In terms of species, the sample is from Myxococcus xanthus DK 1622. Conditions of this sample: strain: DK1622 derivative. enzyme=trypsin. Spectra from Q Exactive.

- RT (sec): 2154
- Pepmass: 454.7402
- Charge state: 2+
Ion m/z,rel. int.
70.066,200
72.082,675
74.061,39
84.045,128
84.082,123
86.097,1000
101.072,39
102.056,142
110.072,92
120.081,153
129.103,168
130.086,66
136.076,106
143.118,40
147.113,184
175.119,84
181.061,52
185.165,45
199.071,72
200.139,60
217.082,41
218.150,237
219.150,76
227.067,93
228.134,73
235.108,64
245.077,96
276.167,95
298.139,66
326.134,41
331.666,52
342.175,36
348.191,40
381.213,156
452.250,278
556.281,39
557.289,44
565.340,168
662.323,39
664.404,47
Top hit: EDVLAYAK (prob. 99%)
Molecular formula: C41H65N9O14 | Mass error: +0.8 ppm | Explained intensity: 75% | Bond coverage: 6 of 7 | Taxon: Myxococcus xanthus
Labelled peaks: 147.113 y(1); 218.150 y(2); 381.213 y(3); 452.250 y(4); 565.340 y(5); 664.404 y(6); 245.077 b(2); 129.103 y(1)-H2O; 130.086 y(1)-NH3; 200.139 y(2)-H2O; 227.067 b(2)-H2O; 326.134 b(3)-H2O; 102.056 a(1); 217.082 a(2); 235.108 int. AY; 348.191 int. LAY; 72.082 immonium V; 84.045 immonium E-H2O; 84.082 immonium K-NH3; 86.097 immonium L/I; 136.076 immonium Y